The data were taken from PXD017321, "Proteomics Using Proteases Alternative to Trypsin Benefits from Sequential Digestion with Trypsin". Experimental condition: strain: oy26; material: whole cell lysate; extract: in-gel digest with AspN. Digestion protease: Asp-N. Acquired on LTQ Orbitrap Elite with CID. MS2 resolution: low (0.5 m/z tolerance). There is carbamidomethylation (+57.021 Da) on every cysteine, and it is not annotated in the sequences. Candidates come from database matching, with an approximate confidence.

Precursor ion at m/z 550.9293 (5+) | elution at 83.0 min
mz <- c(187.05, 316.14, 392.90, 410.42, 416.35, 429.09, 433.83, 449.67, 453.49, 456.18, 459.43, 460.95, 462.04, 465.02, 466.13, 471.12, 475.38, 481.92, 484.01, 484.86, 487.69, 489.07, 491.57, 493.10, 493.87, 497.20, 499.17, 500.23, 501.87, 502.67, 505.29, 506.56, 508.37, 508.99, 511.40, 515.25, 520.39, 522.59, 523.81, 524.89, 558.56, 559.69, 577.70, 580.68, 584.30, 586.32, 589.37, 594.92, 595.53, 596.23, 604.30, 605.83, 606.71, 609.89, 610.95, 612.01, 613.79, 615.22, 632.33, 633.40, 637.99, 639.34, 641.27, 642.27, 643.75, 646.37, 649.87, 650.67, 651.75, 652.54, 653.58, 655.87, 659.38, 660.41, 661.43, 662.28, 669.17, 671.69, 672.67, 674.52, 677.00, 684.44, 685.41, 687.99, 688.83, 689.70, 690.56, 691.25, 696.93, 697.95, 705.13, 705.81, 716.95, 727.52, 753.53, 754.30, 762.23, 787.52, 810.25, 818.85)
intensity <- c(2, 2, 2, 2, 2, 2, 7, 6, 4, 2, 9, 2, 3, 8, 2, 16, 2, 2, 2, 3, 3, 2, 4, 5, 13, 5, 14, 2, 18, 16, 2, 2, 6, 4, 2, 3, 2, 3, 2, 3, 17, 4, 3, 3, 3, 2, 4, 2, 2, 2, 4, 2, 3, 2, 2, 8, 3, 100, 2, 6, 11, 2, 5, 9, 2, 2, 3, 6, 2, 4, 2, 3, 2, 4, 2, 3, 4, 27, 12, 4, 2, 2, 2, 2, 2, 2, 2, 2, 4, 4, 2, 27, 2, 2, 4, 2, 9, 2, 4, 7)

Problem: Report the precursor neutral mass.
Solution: 2749.610 Da, where the mass equals 5 times (m/z − 1.00728).

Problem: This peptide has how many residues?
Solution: It contains 23 residues.

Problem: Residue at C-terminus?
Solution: Residue: lysine (K).

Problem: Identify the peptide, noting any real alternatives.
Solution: {"DAEIKKLKLQNQLLISQLEEIRK": 0.99}

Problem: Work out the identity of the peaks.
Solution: 187.05 b2; 316.14 b3; 501.87 y8²⁺; 558.56 y9²⁺; 615.22 y10²⁺; 671.69 y11²⁺; 674.52 y5; 685.41 b6; 705.81 b12²⁺; 762.23 b13²⁺

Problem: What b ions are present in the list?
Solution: b2, b3, b6, b12 and b13.

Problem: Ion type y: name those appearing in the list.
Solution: y5, y8, y9, y10 and y11.

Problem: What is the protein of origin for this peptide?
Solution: Ribosomal protein arginine N-methyltransferase rmt3 (rmt3, O13648), residues 171 to 193.